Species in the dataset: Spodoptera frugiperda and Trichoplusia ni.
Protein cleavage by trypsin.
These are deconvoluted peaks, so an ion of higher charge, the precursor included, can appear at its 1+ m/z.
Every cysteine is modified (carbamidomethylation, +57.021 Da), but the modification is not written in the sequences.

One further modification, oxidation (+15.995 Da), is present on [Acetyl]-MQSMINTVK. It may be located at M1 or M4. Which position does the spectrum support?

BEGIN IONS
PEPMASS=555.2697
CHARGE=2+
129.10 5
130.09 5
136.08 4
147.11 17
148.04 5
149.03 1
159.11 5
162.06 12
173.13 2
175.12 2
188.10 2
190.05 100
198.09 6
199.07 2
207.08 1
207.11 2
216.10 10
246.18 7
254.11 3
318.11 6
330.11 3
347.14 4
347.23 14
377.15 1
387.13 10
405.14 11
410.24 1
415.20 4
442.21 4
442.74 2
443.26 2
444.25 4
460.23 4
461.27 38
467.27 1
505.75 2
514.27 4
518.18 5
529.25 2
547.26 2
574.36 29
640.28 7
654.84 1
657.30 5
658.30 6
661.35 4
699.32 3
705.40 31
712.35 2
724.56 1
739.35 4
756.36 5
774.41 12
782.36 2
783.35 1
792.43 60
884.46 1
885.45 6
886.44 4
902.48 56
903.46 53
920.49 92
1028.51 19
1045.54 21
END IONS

The location is M1: [Acetyl]-M[Oxidation]QSMINTVK. Modification at M1 explains b1 at 190.05, y7 at 792.43 and y8 at 920.49; modification at M4 does not.

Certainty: near certain, 99%
Fragment assignments: y1 147.11, y2 246.18, y3 347.23, y4 461.27, y5 574.36, y6 705.40, y7 792.43, y8 920.49, b1 190.05, b2 318.11, b3 405.14, y1-H2O 129.10, y1-NH3 130.09, y4-H2O 443.26, y4-NH3 444.25, y8-H2O 902.48, y8-NH3 903.46, b2-CH4SO 254.11, b3-H2O 387.13, b4-H2O 518.18, a1 162.06, a3 377.15, int QS-CO 188.10, int QS-H2O 198.09, int QS 216.10, int QSM 347.14, int QSMI 460.23